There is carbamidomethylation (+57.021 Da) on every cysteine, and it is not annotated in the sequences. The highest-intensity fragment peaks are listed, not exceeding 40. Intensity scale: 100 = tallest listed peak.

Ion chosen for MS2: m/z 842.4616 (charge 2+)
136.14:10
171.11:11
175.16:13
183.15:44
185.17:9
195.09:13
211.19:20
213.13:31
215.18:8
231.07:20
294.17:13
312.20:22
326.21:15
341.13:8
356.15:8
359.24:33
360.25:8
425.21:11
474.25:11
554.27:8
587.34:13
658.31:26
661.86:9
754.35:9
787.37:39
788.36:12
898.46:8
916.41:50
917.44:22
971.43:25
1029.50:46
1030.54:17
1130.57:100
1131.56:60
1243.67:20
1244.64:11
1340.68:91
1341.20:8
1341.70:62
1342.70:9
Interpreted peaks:
- 175.16: y1
- 213.13: b2-H2O
- 231.07: b2
- 326.21: b3-H2O
- 341.13: y3-H2O
- 359.24: y3
- 360.25: y3 M+1
- 474.25: y4
- 554.27: b5
- 587.34: y5
- 658.31: y6
- 661.86: y12-H2O^2+
- 787.37: y7
- 788.36: y7 M+1
- 898.46: y8-H2O
- 916.41: y8
- 917.44: y8 M+1
- 1029.50: y9
- 1030.54: y9 M+1
- 1130.57: y10
- 1131.56: y10 M+1
- 1243.67: y11
- 1244.64: y11 M+1
- 1340.68: y12
Candidate: ETIPITLEEAIDLAR
P(correct): 99%
Bond coverage: 12 of 14
Species: Trichodesmium erythraeum
Measured neutral mass: 1682.909 Da
Order not shown by the fragments: E1-T2, L13-A14

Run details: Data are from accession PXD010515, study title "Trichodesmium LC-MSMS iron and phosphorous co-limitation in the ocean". The biological source of the sample is Trichodesmium erythraeum IMS101. The peptides result from digestion with trypsin. Data acquired on Orbitrap Fusion. Low-resolution MS/MS; allow 0.5 m/z on fragment masses.